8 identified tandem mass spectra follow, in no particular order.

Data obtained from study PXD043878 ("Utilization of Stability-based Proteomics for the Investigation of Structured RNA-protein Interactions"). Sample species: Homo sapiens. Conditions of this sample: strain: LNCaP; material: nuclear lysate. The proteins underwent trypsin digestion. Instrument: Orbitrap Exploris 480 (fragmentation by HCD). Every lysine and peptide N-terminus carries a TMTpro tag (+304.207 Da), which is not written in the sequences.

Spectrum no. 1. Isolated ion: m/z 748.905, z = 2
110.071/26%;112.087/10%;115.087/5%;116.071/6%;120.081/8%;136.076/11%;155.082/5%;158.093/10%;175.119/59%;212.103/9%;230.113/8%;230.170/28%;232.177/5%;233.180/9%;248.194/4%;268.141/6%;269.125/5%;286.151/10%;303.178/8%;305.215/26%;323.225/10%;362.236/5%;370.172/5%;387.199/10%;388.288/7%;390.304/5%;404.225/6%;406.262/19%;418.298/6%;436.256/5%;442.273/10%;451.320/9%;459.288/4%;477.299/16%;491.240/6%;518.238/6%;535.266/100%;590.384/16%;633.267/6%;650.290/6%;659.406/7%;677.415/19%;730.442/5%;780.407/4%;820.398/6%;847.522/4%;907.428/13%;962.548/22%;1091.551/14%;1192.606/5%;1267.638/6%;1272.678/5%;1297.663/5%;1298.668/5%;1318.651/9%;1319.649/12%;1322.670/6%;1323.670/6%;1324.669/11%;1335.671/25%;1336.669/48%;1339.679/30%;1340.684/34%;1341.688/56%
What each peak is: y1 at 175.119, y2 at 303.178, y3 at 404.225, y4 at 535.266, y5 at 650.290, y7 at 820.398, y8 at 907.428, y10 at 1091.551, b1 at 406.262, b2 at 477.299, b3 at 590.384, b4 at 677.415, b6 at 847.522, b7 at 962.548, y1-NH3 at 158.093, y2-NH3 at 286.151, y3-NH3 at 387.199, y4-NH3 at 518.238, y5-NH3 at 633.267, b2-H2O at 459.288, b4-H2O at 659.406, b5-H2O at 730.442, int(TQ-H2O) at 212.103, int(TQ) at 230.113, R-NH3 immonium at 112.087, tag ion at 305.215
Top hit: TALSAVDMTQR (confidence 99%)
Mods: only the fixed ones
Chemical formula: C56[13C]7H110N16[15N]2O21S
Bonds covered: 9 of 10
Source protein: DNA-directed RNA polymerase I subunit RPA1 (POLR1A, O95602)
Precursor neutral mass: 1495.795 Da

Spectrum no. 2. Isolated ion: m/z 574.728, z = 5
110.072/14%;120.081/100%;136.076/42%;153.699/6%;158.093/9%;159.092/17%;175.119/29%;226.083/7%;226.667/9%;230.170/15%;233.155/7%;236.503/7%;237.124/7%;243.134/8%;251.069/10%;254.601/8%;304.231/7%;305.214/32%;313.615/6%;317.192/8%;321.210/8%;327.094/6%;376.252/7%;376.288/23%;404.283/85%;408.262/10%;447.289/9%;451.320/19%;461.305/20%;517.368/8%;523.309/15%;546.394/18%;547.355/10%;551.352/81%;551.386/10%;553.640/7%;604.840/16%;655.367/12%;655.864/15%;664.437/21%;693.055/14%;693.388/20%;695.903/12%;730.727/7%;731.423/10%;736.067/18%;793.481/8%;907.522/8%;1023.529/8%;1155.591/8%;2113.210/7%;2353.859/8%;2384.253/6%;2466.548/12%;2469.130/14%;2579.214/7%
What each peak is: y1 at 175.119, y4^2 at 408.262, y6^2 at 523.309, y7^2 at 604.840, y8^2 at 655.367, y15^3 at 693.055, y16^3 at 736.067, b1 at 404.283, b2 at 551.352, b3 at 664.437, b4 at 793.481, b5 at 907.522, b9^2 at 695.903, b10^2 at 731.423, y1-NH3 at 158.093, a1 at 376.288, int(LE) at 243.134, H immonium at 110.072, F immonium at 120.081, Y immonium at 136.076, tag ion at 305.214, y8^2 isotope at 655.864, y15^3 isotope at 693.388
Top hit: VFLENVIRDAVTYTEHAKR (confidence 99%)
Mods: only the fixed ones
Chemical formula: C117[13C]14H211N31[15N]4O36
Bonds covered: 12 of 18
Source protein: Histone H4 (H4C1, P62805)
Precursor neutral mass: 2868.604 Da

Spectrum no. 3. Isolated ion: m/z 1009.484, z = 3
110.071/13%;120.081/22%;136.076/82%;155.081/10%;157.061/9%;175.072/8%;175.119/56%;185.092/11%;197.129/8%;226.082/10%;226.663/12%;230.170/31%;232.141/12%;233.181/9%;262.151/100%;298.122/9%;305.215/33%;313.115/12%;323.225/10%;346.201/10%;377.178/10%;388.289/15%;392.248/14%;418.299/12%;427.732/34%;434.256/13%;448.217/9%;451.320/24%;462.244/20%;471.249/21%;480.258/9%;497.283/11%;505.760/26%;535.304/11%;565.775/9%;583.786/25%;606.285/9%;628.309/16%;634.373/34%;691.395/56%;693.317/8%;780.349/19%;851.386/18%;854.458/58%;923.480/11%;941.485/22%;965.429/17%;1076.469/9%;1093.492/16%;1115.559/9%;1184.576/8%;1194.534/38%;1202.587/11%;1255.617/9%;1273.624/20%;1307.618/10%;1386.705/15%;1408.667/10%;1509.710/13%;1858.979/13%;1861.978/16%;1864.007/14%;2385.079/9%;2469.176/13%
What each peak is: y1 at 175.119, y2 at 262.151, y3 at 377.178, y4 at 448.217, y6 at 606.285, y7 at 693.317, y8 at 780.349, y9 at 851.386, y10 at 965.429, y11 at 1093.492, y12 at 1194.534, y13 at 1307.618, y14 at 1408.667, y15 at 1509.710, b1 at 434.256, b2 at 535.304, b3 at 634.373, b4 at 691.395, b5 at 854.458, b6 at 941.485, b8 at 1115.559, b9 at 1202.587, b10 at 1273.624, b11 at 1386.705, y11-NH3 at 1076.469, b6-H2O at 923.480, b9-H2O at 1184.576, b10-H2O at 1255.617, int(SS-H2O) at 157.061, int(SS) at 175.072, Y immonium at 136.076, tag ion at 305.215
Top hit: ETVGYSSSSALMTTLTQNASSSAADSR (confidence 99%)
Mods: only the fixed ones
Chemical formula: C117[13C]7H205N33[15N]2O50S
Bonds covered: 24 of 26
Source protein: Inhibitor of growth protein 3 (ING3, Q9NXR8)
Precursor neutral mass: 3025.430 Da

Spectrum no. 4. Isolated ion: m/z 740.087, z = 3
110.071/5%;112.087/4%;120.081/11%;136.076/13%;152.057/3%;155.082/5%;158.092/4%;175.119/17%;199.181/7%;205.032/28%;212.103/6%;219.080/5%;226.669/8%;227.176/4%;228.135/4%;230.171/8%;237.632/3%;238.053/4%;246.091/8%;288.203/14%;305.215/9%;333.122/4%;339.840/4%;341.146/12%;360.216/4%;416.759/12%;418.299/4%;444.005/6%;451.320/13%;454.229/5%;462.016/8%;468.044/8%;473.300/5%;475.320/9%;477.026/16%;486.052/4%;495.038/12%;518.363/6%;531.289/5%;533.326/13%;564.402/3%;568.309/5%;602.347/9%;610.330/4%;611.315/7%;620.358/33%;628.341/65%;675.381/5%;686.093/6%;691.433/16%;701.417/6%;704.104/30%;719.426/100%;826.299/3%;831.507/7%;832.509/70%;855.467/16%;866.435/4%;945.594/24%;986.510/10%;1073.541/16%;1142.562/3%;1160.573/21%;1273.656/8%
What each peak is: y1 at 175.119, y2 at 288.203, y5 at 531.289, y6 at 628.341, y8 at 855.467, y9 at 986.510, y10 at 1073.541, y11 at 1160.573, y12 at 1273.656, b1 at 418.299, b2 at 533.326, b3 at 620.358, b4 at 719.426, b5 at 832.509, b6 at 945.594, y1-NH3 at 158.092, y6-H2O at 610.330, y6-NH3 at 611.315, y11-H2O at 1142.562, b3-H2O at 602.347, b4-H2O at 701.417, a4 at 691.433, int(PG) at 155.082, int(LL-CO) at 199.181, int(PGG) at 212.103, int(SM) at 219.080, int(LL) at 227.176, int(NL) at 228.135, int(MN) at 246.091, int(SMN) at 333.122, int(PGGE) at 341.146, int(PGGEL) at 454.229, R-NH3 immonium at 112.087, tag ion at 305.215
Top hit: LDSVLLLSSMNLPGGELR (confidence 99%)
Mods: only the fixed ones
Chemical formula: C91[13C]7H169N23[15N]2O30S
Bonds covered: 14 of 17
Source protein: Exosome complex component RRP4 (EXOSC2, Q13868)
Precursor neutral mass: 2217.239 Da

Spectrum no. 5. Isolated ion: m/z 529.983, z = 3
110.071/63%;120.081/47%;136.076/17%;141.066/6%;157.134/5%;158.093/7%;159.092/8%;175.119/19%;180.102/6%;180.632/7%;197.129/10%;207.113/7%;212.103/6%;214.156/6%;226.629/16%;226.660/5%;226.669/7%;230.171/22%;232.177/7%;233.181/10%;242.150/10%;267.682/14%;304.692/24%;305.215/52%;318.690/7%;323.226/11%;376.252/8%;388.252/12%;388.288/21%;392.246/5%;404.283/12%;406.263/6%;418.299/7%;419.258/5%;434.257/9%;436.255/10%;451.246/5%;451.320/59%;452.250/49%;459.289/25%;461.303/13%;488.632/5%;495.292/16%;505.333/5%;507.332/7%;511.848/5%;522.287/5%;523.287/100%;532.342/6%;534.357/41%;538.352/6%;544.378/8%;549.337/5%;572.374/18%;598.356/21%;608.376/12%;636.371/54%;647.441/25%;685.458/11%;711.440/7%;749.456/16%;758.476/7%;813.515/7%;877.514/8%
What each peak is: y1 at 451.320, y2 at 598.356, y3 at 711.440, b1 at 452.250, b2 at 523.287, b3 at 636.371, b4 at 749.456, b5 at 877.514, y2-CH4SO at 534.357, y3-CH4SO at 647.441, b2-CH4SO at 459.289, b3-CH4SO at 572.374, b4-CH4SO at 685.458, b5-CH4SO at 813.515, a2 at 495.292, a3 at 608.376, tag ion at 305.215
Top hit: M(ox)AILQIM(ox)K (confidence 99%)
Mods: oxidation on M1 and oxidation on M7
Chemical formula: C58[13C]14H128N12[15N]4O18S2
Bonds covered: 7 of 7
Source protein: Transcription intermediary factor 1-beta (TRIM28, Q13263)
Precursor neutral mass: 1586.927 Da

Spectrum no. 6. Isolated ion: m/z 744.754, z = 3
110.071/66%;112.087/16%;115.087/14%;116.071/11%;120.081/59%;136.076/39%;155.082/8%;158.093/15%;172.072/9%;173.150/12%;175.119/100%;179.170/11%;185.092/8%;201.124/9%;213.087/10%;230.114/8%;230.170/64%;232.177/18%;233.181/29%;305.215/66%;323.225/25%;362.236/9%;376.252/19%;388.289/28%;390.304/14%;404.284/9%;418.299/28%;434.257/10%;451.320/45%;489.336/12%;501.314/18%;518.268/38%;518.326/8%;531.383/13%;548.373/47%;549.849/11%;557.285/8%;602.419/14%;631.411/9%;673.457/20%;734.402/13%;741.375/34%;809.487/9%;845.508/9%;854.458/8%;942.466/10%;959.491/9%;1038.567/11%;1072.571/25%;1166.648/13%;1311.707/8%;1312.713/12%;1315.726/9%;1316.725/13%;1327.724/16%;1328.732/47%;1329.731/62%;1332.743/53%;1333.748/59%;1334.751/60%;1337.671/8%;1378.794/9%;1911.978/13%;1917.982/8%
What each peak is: y1 at 175.119, y4 at 518.268, y7 at 1166.648, y9 at 1378.794, b1 at 362.236, b4 at 741.375, b5 at 854.458, y1-NH3 at 158.093, R-NH3 immonium at 112.087, Y immonium at 136.076, tag ion at 305.215
Top hit: GTYDILVTKDNQTR (confidence 90%)
Mods: only the fixed ones
Chemical formula: C85[13C]14H164N22[15N]4O31
Bonds covered: 6 of 13
Source protein: cAMP-dependent protein kinase type II-alpha regulatory subunit (PRKAR2A, P13861)
Precursor neutral mass: 2231.240 Da

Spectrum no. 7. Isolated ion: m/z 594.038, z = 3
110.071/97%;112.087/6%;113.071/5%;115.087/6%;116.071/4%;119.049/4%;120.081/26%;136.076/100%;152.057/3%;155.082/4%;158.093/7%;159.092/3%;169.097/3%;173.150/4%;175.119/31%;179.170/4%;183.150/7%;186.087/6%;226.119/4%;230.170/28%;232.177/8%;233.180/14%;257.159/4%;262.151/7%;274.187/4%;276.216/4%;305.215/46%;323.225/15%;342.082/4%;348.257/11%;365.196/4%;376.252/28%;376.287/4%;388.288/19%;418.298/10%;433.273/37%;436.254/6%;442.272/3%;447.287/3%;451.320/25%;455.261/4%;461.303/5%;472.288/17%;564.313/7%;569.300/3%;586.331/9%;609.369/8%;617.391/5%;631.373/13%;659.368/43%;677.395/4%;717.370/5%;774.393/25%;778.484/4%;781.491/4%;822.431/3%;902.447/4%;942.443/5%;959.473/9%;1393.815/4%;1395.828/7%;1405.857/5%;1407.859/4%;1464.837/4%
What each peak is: y1 at 451.320, b1 at 376.252, b2 at 433.273, b3-H2O at 472.288, a1 at 348.257, F immonium at 120.081, tag ion at 305.215
Top hit: AGGFLM(ox)KK (confidence 85%)
Mods: oxidation on M6
Chemical formula: C63[13C]21H141N13[15N]6O19S
Bonds covered: 3 of 7
Source protein: Phosphoglycerate kinase 1 (PGK1, P00558)
Precursor neutral mass: 1779.092 Da

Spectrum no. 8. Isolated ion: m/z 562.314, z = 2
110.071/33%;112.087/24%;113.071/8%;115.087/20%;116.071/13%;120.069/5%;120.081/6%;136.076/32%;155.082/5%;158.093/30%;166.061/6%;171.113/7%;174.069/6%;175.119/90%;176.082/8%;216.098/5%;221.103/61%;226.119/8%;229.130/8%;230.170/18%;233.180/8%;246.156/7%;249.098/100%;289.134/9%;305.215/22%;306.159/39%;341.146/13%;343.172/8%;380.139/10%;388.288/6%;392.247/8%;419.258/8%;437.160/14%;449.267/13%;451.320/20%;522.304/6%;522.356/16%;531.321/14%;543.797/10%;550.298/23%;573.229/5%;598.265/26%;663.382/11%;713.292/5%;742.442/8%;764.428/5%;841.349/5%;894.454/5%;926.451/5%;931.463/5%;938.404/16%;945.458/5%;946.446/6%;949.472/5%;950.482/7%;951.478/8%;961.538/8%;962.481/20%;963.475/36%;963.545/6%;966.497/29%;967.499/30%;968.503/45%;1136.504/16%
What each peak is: y1 at 175.119, y2 at 246.156, b2 at 419.258, b3 at 550.298, b4 at 663.382, b5 at 764.428, y1-NH3 at 158.093, y2-NH3 at 229.130, y3-NH3 at 343.172, a3 at 522.304, R-NH3 immonium at 112.087, tag ion at 305.215
Top hit: GGMLTNAR (confidence 99%)
Mods: only the fixed ones
Chemical formula: C40[13C]7H83N13[15N]2O14S
Bonds covered: 6 of 7
Source protein: Small ribosomal subunit protein uS2m (MRPS2, Q9Y399)
Precursor neutral mass: 1122.613 Da